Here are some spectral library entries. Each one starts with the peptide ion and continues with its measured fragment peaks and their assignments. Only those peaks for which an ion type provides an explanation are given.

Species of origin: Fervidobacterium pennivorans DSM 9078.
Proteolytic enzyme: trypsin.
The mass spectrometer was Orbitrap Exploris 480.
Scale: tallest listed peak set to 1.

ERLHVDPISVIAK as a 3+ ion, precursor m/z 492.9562
129.102 = 0.756 <y1-H2O>
130.086 = 0.394 <y1-NH3>
147.113 = 1.000 <y1>
201.123 = 0.045 <y2-NH3>
218.150 = 0.114 <y2>
268.650 = 0.130 <b4 2+>
331.234 = 0.045 <y3>
364.238 = 0.053 <y7 2+>
366.693 = 0.049 <b6-H2O 2+>
375.698 = 0.386 <b6 2+>
397.244 = 0.045 <PISV internal>
424.225 = 0.045 <b7 2+>
515.275 = 0.112 <b9-H2O 2+>
517.334 = 0.100 <y5>
524.283 = 0.070 <b9 2+>
536.294 = 0.270 <b4>
630.414 = 0.036 <y6>
727.471 = 0.129 <y7>
750.388 = 0.189 <b6>
842.496 = 0.040 <y8>
Certainty: 0.99

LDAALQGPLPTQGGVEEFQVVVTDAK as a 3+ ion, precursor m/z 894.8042
120.081 = 1.000 <imm F>
129.102 = 0.674 <y1-H2O>
147.113 = 0.339 <y1>
155.081 = 0.135 <GP internal>
187.071 = 0.131 <DA internal>
201.123 = 0.177 <a2>
218.150 = 0.556 <y2>
229.118 = 0.397 <b2>
242.150 = 0.154 <LQ internal>
256.166 = 0.128 <AAL internal>
258.109 = 0.311 <DAA internal>
259.094 = 0.141 <EE internal>
276.134 = 0.205 <FQ internal>
282.145 = 0.282 <b3-H2O>
300.155 = 0.372 <b3>
309.156 = 0.144 <PTQ-H2O internal>
327.165 = 0.185 <PTQ internal>
333.175 = 0.246 <y3>
371.192 = 0.689 <b4>
396.222 = 0.122 <LQGP internal>
434.223 = 0.619 <y4>
484.276 = 0.186 <b5>
533.294 = 0.602 <y5>
540.279 = 0.181 <PTQGGV internal>
594.327 = 0.156 <b6-H2O>
612.335 = 0.287 <b6>
632.362 = 0.713 <y6>
731.428 = 0.543 <y7>
842.454 = 0.142 <y8-NH3>
859.491 = 0.385 <y8>
879.494 = 0.361 <b9>
902.466 = 0.273 <y17 2+>
1006.554 = 0.514 <y9>
1027.520 = 0.143 <y20-NH3 2+>
1135.600 = 0.447 <y10>
1188.630 = 0.132 <b12-NH3>
1264.641 = 0.568 <y11>
1420.737 = 0.160 <y13>
1477.755 = 0.292 <y14>
Certainty: 0.99

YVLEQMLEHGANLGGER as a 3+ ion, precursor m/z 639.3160
136.076 = 1.000 <imm Y>
175.119 = 0.062 <y1>
185.165 = 0.044 <VL-CO internal>
213.160 = 0.026 <VL internal>
215.138 = 0.048 <LE-CO internal>
235.144 = 0.547 <a2>
240.098 = 0.021 <EQ-H2O internal>
243.134 = 0.045 <LE internal>
258.108 = 0.046 <EQ internal>
263.139 = 0.168 <b2>
371.191 = 0.089 <LEQ internal>
418.206 = 0.041 <y4>
455.727 = 0.086 <y9 2+>
531.291 = 0.021 <y5>
576.790 = 0.032 <y11 2+>
642.310 = 0.052 <y12 2+>
645.329 = 0.042 <y6>
697.334 = 0.044 <y13-H2O 2+>
697.828 = 0.105 <y13-NH3 2+>
706.339 = 0.049 <y13 2+>
761.858 = 0.036 <y14-H2O 2+>
762.357 = 0.038 <y14-NH3 2+>
770.863 = 0.067 <y14 2+>
773.389 = 0.223 <y8>
818.895 = 0.030 <y15-NH3 2+>
827.402 = 0.178 <y15 2+>
877.443 = 0.023 <b7>
910.447 = 0.187 <y9>
1039.491 = 0.130 <y10>
1152.570 = 0.075 <y11>
1283.605 = 0.040 <y12>
Certainty: 0.99